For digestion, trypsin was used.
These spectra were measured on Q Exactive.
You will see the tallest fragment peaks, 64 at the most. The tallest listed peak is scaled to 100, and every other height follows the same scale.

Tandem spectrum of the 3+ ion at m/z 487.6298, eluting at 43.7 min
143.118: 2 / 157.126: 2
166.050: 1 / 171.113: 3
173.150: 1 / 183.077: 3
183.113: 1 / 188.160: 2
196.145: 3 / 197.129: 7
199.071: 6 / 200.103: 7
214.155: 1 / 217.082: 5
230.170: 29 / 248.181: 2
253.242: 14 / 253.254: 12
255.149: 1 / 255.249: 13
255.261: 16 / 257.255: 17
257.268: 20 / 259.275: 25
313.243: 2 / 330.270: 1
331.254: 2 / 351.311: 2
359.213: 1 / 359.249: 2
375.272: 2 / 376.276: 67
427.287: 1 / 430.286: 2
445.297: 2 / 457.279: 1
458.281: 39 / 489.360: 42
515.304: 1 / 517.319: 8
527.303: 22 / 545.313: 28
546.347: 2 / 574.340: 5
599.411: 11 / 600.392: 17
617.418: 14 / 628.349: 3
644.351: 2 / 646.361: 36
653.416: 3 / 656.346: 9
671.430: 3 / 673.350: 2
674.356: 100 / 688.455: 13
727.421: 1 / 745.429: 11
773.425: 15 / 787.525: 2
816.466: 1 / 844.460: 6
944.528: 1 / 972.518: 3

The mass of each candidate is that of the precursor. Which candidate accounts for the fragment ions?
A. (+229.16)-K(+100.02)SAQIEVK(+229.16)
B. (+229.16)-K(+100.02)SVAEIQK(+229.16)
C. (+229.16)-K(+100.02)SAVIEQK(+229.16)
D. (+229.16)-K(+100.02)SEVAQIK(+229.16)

Best fit: D
Matches (b and y ions) = 3 for A, 5 for B, 3 for C and 11 for D.

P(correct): 90%
Fragment annotation:
143.118,VA-CO internal
171.113,VA internal
199.071,SE-H2O internal
200.103,AQ internal
217.082,SE internal
230.170,intact tag
359.249,y1-NH3
376.276,y1
430.286,a1
458.281,b1
489.360,y2
517.319,a2
527.303,b2-H2O
545.313,b2
599.411,y3-H2O
600.392,y3-NH3
617.418,y3
646.361,a3
656.346,b3-H2O
671.430,y4-NH3
674.356,b3
688.455,y4
745.429,a4
773.425,b4
787.525,y5
816.466,a5
844.460,b5
944.528,a6
972.518,b6